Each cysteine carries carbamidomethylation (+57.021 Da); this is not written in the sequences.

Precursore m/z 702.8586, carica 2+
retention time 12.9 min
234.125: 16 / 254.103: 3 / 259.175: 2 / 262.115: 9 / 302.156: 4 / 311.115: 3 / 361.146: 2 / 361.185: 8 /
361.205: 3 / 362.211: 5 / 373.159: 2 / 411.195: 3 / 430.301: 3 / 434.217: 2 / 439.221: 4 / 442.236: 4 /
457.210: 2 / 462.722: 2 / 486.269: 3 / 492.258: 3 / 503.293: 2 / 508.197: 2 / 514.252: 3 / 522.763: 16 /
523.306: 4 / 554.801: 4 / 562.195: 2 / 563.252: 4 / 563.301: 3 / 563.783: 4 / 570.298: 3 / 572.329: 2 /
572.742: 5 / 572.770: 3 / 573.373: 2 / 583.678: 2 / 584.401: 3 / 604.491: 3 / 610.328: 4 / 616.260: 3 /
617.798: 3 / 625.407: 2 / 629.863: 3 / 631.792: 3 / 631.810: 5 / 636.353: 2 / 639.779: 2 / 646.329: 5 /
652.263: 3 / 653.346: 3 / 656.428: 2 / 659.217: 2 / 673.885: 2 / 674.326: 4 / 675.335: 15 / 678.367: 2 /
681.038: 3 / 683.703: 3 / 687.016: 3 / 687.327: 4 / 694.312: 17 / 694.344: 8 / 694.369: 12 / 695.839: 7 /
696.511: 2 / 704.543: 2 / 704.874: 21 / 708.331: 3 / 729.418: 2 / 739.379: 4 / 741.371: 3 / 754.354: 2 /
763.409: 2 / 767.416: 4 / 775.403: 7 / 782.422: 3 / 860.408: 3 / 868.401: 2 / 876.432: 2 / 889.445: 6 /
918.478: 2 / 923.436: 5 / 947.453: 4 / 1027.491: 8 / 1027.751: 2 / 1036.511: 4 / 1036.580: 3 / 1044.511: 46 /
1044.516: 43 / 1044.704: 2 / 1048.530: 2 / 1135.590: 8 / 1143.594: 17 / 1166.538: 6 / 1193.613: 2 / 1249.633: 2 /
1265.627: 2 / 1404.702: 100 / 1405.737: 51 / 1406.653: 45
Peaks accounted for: [(610.328, "y5"), (739.379, "y6 +E"), (876.432, "y7 +H"), (947.453, "y8 +A"), (1044.516, "y9 +P"), (522.763, "y9^2"), (1143.594, "y10 +V"), (262.115, "b2 +NF"), (361.185, "b3 +V"), (923.436, "b8"), (1036.511, "b9 +I"), (1135.590, "b10 +V"), (1249.633, "b11 +N"), (1027.491, "y9-NH3"), (514.252, "y9-NH3^2"), (563.301, "y10-H2O^2"), (563.783, "y10-NH3^2"), (234.125, "a2"), (694.344, "p-NH3^2"), (1404.702, "p"), (563.252, "int PAHEQ")]
Match: NFVPAHEQIVNH
Probability correct: 99%
Modifications: none
Chemical formula: C63H93N19O18
Precursor error: +5.7 ppm
Intensity explained: 39%
Backbone bonds with an ion: 10 of 11
Measured neutral mass: 1403.703 Da
Cleavage: one end was not made by the enzyme
Order not shown by the fragments: N1-F2

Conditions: Proteins were cut into peptides with trypsin. Acquisition: CID on autoflex.